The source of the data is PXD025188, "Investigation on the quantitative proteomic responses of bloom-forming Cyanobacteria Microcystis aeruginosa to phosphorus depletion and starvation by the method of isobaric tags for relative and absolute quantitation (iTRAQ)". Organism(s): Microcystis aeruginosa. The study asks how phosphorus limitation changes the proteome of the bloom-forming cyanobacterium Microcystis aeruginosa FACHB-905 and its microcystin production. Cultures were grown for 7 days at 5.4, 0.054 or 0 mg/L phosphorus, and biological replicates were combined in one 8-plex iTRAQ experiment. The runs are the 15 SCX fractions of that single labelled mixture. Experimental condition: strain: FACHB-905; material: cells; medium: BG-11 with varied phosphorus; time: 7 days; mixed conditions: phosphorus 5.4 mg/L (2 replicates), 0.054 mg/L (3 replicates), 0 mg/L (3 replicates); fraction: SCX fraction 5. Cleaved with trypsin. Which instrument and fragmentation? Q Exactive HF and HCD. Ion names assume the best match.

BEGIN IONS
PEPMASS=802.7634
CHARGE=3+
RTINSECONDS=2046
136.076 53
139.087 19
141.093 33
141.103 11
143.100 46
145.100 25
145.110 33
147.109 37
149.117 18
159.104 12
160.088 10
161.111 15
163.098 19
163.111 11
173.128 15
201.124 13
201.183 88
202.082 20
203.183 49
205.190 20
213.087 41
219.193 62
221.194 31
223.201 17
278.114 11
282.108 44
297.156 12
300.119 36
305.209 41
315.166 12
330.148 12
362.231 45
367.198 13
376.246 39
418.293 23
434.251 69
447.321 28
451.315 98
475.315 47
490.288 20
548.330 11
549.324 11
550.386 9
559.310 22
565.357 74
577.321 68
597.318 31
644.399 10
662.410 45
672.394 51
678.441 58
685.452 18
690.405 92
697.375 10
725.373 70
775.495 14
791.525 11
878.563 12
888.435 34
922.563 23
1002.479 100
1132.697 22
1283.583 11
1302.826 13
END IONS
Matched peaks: immonium Y = 136.076, internal PDS-H2O = 282.108, internal SLN-H2O = 297.156, internal PDS = 300.119, tag ion = 305.209, internal SLN = 315.166, b1+ = 434.251, y1+ = 451.315, y2-NH3+ = 548.330, y2+ = 565.357, b2+ = 597.318, y3+ = 678.441, a3+ = 697.375, b3+ = 725.373, y4+ = 791.525, y5+ = 878.563, b4+ = 888.435, b5+ = 1002.479, b8-H2O+ = 1283.583
Rank 1: (+304.21)-EYQYNPDSLNSLLNK(+304.21), firm
Precursor error: -0.2 ppm
Bonds covered: 10 of 14
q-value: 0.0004